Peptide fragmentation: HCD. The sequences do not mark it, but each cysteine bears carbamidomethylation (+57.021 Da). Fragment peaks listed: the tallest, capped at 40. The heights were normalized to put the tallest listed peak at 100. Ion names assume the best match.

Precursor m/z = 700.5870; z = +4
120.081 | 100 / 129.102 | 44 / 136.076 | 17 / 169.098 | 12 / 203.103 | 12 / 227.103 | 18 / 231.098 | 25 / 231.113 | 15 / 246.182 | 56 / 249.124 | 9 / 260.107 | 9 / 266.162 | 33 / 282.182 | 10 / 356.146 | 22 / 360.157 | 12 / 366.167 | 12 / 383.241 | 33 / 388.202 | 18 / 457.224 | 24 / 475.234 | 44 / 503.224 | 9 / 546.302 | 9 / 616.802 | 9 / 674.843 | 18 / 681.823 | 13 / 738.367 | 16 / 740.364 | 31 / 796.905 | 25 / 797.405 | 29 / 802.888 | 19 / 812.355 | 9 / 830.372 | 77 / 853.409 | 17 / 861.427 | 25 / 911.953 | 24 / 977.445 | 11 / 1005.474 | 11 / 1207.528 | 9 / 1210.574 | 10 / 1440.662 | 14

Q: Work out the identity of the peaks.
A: 120.081 [imm. F]; 136.076 [imm. Y]; 203.103 [internal-TE-28]; 227.103 [internal-PE]; 231.098 [internal-TE]; 231.113 [internal-FT-18]; 246.182 [y2]; 249.124 [internal-FT]; 260.107 [internal-CV]; 266.162 [internal-HK]; 356.146 [internal-PEE]; 383.241 [y3]; 388.202 [b3]; 457.224 [b4-18]; 475.234 [b4]; 546.302 [y4]; 674.843 [y10(2+)]; 740.364 [y11(2+)]; 796.905 [y12(2+)]; 797.405 [y12(2+) M+1]; 812.355 [b7-18]; 830.372 [b7]; 861.427 [y13(2+)]; 911.953 [y14(2+)]; 977.445 [b8]; 1207.528 [b10]

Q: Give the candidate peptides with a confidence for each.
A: KCVSPEEFTEIMNQREQFYHKV 99%

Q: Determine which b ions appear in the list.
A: b3, b4, b7, b8 and b10.

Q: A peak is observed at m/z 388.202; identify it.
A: At m/z 388.202: b3, corresponding to the first 3 residues (KCV), charge 1+.

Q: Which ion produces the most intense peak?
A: The identity of the m/z 120.081 peak is imm. F: the immonium ion of phenylalanine.

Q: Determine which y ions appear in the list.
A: y2, y3, y4, y10, y11, y12, y13 and y14.